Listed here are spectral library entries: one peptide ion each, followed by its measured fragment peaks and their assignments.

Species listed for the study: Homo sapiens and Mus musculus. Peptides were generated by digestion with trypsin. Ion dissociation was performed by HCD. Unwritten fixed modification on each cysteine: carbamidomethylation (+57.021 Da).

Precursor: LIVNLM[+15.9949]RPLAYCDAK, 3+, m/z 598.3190
110.071 18
116.998 5
120.081 22
129.102 23 y1-H2O
130.087 17 y1-NH3
136.076 10 Y immonium
147.113 32 y1
152.068 5
159.092 12
175.118 6
181.062 8
185.165 14
199.180 100 a2
201.123 10 y2-NH3
208.144 4
214.119 6 internal VN
218.150 29 y2
227.175 34 b2
231.112 6
249.125 6
262.089 5
428.255 5
490.077 5
527.299 6
576.262 6
620.802 5 y10(2+)
630.338 5
645.339 7 y11-CH4SO(2+)
677.337 15 y11(2+)
702.363 24 y12-CH4SO(2+)
727.311 8 y6
734.365 28 y12(2+)
751.893 93 y13-CH4SO(2+)
783.890 83 y13(2+)
808.434 9 y14-CH4SO(2+)
840.443 13 y14(2+)
840.927 11
937.443 9 y8
969.522 9
1010.589 7
1285.634 14
1349.624 16
1350.645 10
1356.681 8
Confidence: 99%

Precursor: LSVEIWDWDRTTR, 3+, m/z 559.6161
110.071 7
120.081 11
122.029 2
125.107 3
129.103 9
130.086 3
136.076 4
147.113 5
155.118 3
157.134 4
159.092 10 W immonium
159.111 12 internal SV-CO
171.113 2
173.128 24 a2
175.119 14 y1
180.102 3
183.113 5 b2-H2O
187.108 8 internal SV
197.129 3
201.123 26 b2
207.659 2
215.139 4 internal EI-CO
221.129 4
229.119 11 internal VE
243.134 4 internal EI
267.162 11 y4(2+)
282.183 11 b3-H2O
316.151 10 internal SVE
377.214 4 y3
401.242 3 a4
417.714 50 y6(2+)
419.228 2
429.231 5 b4
456.213 3
475.228 8 y7(2+)
506.260 2
533.315 8 y4
551.241 3
568.268 37 y8(2+)
624.809 55 y9(2+)
680.324 14 y10-H2O(2+)
689.207 2
689.330 74 y10(2+)
698.779 3
698.920 4
716.857 3
730.346 3 y11-NH3(2+)
738.698 2
738.863 76 y11(2+)
739.522 4
757.374 3
760.378 3
773.373 9 y12-H2O(2+)
782.230 3
782.380 100 y12(2+)
787.373 6
817.399 3 y6-NH3
834.406 3
932.419 10 y7-NH3
1118.505 11 y8-NH3
Confidence: 99%